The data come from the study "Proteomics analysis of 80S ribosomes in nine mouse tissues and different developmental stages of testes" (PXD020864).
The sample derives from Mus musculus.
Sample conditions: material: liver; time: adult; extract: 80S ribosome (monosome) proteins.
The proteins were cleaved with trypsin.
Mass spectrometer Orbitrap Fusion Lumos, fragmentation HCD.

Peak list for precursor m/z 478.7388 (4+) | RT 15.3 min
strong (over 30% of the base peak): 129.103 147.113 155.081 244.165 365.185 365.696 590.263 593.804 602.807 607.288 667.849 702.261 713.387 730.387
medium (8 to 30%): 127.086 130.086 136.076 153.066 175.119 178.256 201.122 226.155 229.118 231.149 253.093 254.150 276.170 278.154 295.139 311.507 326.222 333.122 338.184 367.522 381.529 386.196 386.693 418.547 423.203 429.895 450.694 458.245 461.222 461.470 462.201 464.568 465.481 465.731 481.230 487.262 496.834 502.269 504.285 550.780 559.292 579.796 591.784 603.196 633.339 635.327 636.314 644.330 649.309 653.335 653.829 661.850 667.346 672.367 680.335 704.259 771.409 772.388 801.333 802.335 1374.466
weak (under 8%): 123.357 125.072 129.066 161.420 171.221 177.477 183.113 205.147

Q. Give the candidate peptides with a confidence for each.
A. KFKVEYHAGGSTQNSMK (0.99)

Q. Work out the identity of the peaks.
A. 147.113: y1, 278.154: y2, 365.185: y3, 607.288: y5, 276.170: b2, 311.507: b7+++, 502.269: b8++, 559.292: b10++, 602.807: b11++, 653.335: b12++, 129.103: y1-H2O, 130.086: y1-NH3, 461.222: y4-H2O, 462.201: y4-NH3, 590.263: y5-NH3, 295.139: y5-H2O++, 458.245: b7-NH3++, 550.780: b10-NH3++, 593.804: b11-H2O++, 644.330: b12-H2O++, 333.122: internal NSM, 504.285: internal FKVE, 136.076: imm Y

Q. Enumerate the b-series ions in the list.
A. b2, b7, b8, b10, b11 and b12.